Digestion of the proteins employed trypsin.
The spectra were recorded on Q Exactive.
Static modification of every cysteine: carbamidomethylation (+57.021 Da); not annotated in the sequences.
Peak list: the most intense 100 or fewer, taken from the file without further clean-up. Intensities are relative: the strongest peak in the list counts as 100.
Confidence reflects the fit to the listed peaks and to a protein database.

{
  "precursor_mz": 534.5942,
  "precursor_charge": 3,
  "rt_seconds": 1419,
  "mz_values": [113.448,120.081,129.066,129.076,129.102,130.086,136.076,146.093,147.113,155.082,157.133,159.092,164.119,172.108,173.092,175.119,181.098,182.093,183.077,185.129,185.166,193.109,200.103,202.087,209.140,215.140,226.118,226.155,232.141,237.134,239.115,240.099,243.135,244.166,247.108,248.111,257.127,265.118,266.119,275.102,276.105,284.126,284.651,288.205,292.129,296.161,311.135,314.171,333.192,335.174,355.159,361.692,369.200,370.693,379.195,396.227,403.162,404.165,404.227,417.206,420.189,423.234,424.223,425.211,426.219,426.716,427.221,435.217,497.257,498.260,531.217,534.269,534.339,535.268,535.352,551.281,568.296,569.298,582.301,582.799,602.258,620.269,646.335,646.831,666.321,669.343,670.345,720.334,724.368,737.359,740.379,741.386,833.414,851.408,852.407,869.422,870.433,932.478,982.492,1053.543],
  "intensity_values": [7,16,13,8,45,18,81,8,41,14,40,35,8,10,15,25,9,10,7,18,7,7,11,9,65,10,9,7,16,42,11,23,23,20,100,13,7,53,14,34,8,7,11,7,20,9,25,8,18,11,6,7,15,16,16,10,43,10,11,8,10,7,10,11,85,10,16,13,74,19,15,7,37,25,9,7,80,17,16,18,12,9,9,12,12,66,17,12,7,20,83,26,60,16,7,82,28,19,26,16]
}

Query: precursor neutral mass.
It comes to 1600.761 Da, via (m/z − 1.00728) × 3.

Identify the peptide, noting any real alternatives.
- EYQQAIEATAAGHGR - 99%

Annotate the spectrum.
129.066: int(AG); 136.076: imm Y; 155.082: int(AT-H2O); 157.133: int(AI-CO); 172.108: int(QA-CO); 173.092: int(AT); 175.119: y1; 185.129: int(AI); 200.103: int(QA); 215.140: int(IE-CO); 232.141: y2; 243.135: int(IE); 257.127: int(QQ); 265.118: a2; 266.119: a2 isotope; 275.102: b2-H2O; 276.105: b2-H2O isotope; 284.651: y6++; 292.129: int(YQ); 296.161: int(AIE-H2O); 314.171: int(AIE); 335.174: y7++; 361.692: y8-H2O++; 369.200: y3; 370.693: y8++; 403.162: b3-H2O; 404.165: b3-H2O isotope; 420.189: int(YQQ); 426.219: y4; 427.221: y4 isotope; 435.217: y9++; 497.257: y5; 498.260: y5 isotope; 531.217: b4-H2O; 568.296: y6; 569.298: y6 isotope; 582.301: y12-H2O++; 582.799: y12-H2O++ isotope; 602.258: b5-H2O; 620.269: b5; 646.335: y13-H2O++; 669.343: y7; 670.345: y7 isotope; 740.379: y8; 741.386: y8 isotope; 851.408: y9-H2O; 852.407: y9-H2O isotope; 869.422: y9; 870.433: y9 isotope; 1053.543: y11

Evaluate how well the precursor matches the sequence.
That is an error of +0.9 ppm, since the calculated m/z is 534.5937.

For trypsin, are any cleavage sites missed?
No missed cleavages.

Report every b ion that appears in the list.
b5.